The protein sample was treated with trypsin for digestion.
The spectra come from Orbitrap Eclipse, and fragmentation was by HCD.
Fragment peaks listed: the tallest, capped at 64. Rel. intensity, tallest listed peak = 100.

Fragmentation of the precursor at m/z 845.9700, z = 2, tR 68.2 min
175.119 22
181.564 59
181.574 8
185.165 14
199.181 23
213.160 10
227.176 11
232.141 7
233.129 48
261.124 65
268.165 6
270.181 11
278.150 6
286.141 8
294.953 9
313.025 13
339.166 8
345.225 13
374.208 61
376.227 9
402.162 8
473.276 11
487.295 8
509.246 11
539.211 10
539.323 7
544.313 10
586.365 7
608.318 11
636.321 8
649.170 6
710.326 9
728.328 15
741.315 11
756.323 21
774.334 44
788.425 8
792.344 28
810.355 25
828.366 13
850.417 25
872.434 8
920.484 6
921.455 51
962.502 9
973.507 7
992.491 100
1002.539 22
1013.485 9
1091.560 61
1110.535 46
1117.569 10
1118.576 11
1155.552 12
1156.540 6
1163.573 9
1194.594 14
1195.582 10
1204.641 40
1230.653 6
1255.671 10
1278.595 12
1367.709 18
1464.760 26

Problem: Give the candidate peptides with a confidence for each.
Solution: LLPYLVAANQVNYGR, confident, 99%

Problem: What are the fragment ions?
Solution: {"y1": 175.119, "a2": 199.181, "b2": 227.176, "y2": 232.141, "internal-LPY": 374.208, "internal-YLV": 376.227, "internal-PYLV": 473.276, "b4": 487.295, "y4": 509.246, "internal-PYLVA": 544.313, "y5": 608.318, "y7": 850.417, "y8": 921.455, "y9": 992.491, "y10": 1091.560, "y11": 1204.641, "y12": 1367.709, "y13": 1464.760}

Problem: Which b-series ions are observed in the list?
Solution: b2 and b4.